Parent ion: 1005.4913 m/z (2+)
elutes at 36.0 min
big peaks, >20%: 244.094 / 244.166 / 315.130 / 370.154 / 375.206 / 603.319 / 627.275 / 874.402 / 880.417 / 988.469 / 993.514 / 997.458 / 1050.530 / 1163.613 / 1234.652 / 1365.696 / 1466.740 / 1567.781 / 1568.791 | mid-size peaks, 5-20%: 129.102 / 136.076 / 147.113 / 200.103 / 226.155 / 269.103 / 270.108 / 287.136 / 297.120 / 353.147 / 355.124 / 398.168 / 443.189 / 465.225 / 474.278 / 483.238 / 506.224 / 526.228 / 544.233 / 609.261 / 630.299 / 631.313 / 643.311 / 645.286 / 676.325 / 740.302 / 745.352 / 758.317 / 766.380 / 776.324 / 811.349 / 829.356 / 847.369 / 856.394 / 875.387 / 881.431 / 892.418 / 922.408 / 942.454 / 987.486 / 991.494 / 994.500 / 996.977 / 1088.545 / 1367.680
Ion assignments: y1-H2O 129.102, imm. Y 136.076, y1 147.113, internal-AQ 200.103, y2-H2O 226.155, b3 244.094, y2 244.166, a4 287.136, b4-H2O 297.120, b4 315.130, y3 375.206, b5 443.189, y4 474.278, internal-NYEV 506.224, b6-H2O 526.228, b6 544.233, y5 603.319, b7-H2O 627.275, b7 645.286, b8-H2O 758.317, y6 766.380, b8 776.324, b9-H2O 829.356, b9 847.369, y7 880.417, y8 993.514, precursor-NH3^2 996.977, y9 1050.530, y10 1163.613, y11 1234.652, y12 1365.696, y13 1466.740, y14 1567.781, y14 M+1 1568.791
ID: GDAAQTTMALGLNYEVMPK - high
Modifications: none
Formula: C86H140N22O29S2
Theoretical neutral mass: 2008.9598 Da
Error: +4.1 ppm
Residues the ladder does not order: G1-A3

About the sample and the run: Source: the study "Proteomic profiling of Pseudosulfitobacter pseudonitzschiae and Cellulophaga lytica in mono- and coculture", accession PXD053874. Organisms in this study: Cellulophaga lytica and Pseudosulfitobacter pseudonitzschiae. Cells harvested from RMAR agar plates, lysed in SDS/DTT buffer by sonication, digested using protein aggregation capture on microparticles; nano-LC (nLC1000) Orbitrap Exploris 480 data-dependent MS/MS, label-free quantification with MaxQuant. Recorded for this sample: material: cells from agar colonies; medium: RMAR agar (1.2% agar). Digestion of the proteins employed trypsin. The instrument was Orbitrap Exploris 480, and the fragmentation method was HCD.